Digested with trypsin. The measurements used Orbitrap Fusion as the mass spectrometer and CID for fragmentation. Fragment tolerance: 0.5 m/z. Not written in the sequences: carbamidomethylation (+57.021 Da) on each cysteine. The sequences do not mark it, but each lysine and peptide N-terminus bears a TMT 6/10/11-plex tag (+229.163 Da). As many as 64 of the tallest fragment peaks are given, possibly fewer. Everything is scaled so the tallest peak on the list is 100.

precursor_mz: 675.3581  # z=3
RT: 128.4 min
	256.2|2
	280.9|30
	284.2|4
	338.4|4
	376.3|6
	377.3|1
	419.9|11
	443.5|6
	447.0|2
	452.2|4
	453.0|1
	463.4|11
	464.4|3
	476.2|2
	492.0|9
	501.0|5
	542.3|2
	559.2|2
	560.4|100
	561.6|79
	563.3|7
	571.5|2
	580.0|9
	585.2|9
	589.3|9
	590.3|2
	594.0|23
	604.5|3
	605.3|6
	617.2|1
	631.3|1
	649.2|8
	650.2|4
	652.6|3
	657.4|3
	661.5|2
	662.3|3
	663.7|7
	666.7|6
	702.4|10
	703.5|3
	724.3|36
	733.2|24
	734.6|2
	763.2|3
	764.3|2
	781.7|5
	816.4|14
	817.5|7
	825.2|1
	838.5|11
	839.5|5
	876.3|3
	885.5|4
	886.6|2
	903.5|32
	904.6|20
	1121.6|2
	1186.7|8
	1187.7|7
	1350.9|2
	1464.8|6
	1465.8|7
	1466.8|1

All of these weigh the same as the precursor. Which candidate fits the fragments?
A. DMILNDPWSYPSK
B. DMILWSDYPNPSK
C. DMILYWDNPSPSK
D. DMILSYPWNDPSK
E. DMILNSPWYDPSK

E, i.e. DMILNSPWYDPSK. Matched b and y ions by option: 11 for A, 10 for B, 10 for C, 10 for D and 18 for E.

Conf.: 0.99
Labelled peaks: y3 at 560.4, y7^2 at 561.6, b10-H2O^2 at 724.3, b6 at 903.5, y3^2 at 280.9, b10^2 at 733.2, b8^2 at 594.0, b6 M+1 at 904.6, b5 at 816.4, y5 at 838.5, y5^2 at 419.9, y2 at 463.4, b4 at 702.4, b7-H2O^2 at 492.0, b3 at 589.3, b8-H2O^2 or b8-NH3^2 at 585.2, b8 at 1186.7, b8 M+1 at 1187.7, b5 M+1 at 817.5, b6-H2O^2 at 443.5, y8^2 at 605.3, y1 at 376.3, b10 at 1464.8, b7^2 at 501.0, y5 M+1 at 839.5, b11^2 at 781.7, y4^2 at 338.4, b6-H2O at 885.5, b6^2 at 452.2, y9^2 at 662.3, b4 M+1 at 703.5, y2 M+1 at 464.4, y4-H2O at 657.4, b3 M+1 at 590.3, y7 at 1121.6, b2 at 476.2, b6-H2O M+1 at 886.6, y1 M+1 at 377.3